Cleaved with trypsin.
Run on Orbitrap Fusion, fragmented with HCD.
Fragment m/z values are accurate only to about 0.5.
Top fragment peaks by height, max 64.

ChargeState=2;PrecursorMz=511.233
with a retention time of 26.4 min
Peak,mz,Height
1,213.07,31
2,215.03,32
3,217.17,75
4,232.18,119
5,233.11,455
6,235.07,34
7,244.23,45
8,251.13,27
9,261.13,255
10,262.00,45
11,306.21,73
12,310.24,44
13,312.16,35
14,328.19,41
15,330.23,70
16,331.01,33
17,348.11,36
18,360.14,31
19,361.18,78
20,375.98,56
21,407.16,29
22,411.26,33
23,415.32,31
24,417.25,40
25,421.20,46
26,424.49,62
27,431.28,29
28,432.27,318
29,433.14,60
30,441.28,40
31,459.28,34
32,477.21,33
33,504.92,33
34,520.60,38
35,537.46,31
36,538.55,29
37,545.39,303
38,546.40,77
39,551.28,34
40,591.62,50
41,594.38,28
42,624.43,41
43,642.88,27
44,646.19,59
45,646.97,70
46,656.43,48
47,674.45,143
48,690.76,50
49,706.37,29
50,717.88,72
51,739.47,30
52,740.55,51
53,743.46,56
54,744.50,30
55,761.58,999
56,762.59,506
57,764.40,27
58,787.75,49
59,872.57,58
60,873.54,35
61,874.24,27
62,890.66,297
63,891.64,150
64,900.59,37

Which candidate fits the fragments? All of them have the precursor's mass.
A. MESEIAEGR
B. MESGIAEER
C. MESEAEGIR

A; MESEIAEGR.

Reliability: high
Assigned peaks:
y2: 232.18
y3: 361.18
y4: 432.27
y5: 545.39
y6: 674.45
y7: 761.58
y8: 890.66
b2: 261.13
b3: 348.11
b4: 477.21
y6-H2O: 656.43
y7-H2O: 743.46
y8-H2O: 872.57
b3-H2O: 330.23
b4-H2O: 459.28
a2: 233.11
y4 13C: 433.14
y5 13C: 546.40
y7 13C: 762.59
y8 13C: 891.64